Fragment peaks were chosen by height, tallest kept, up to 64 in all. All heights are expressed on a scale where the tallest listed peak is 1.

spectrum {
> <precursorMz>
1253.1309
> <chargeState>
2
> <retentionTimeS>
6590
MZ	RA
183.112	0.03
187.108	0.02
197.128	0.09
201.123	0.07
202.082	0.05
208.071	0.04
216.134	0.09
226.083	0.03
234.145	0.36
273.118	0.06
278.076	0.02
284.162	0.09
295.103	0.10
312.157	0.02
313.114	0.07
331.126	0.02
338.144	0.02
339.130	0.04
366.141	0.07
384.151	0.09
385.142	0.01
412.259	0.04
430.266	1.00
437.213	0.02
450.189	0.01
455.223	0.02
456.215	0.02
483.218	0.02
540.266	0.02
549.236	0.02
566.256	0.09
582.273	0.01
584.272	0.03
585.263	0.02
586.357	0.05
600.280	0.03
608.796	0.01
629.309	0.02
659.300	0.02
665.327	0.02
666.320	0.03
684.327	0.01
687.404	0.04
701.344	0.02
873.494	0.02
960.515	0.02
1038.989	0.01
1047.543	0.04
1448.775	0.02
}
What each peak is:
| m/z | ion |
|---|---|
| 234.145 | y2 |
| 430.266 | y4 |
| 586.357 | y6 |
| 687.404 | y7 |
| 960.515 | y9 |
| 1047.543 | y10 |
| 331.126 | b3 |
| 701.344 | b7 |
| 216.134 | y2-H2O |
| 412.259 | y4-H2O |
| 226.083 | b2-H2O |
| 313.114 | b3-H2O |
| 384.151 | b4-H2O |
| 483.218 | b5-H2O |
| 584.272 | b6-H2O |
| 684.327 | b7-NH3 |
| 183.112 | internal-VT-H2O |
| 187.108 | internal-VS |
| 197.128 | internal-VP |
| 201.123 | internal-VT |
| 202.082 | internal-NS |
| 273.118 | internal-NSA |
| 284.162 | internal-PVS |
Sequence: ENSAVTVEDIAMVVSSWTGVPVSK, probability 0.90
Elemental formula: C109H177N27O38S
Calculated mass: 2504.2469 Da
Cleavages seen: 8 of 23
Species: Priestia megaterium
Measured neutral mass: 2504.247 Da
Residues the ladder does not order: E1-S3, A4-V7, E8-V14, S16-W17, G19-V20, P21-V22, S23-K24

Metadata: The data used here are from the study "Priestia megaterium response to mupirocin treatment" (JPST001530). The sample originates from Priestia megaterium NBRC 15308 = ATCC 14581. Digestion was done with trypsin. The experiment used Q Exactive as its mass spectrometer.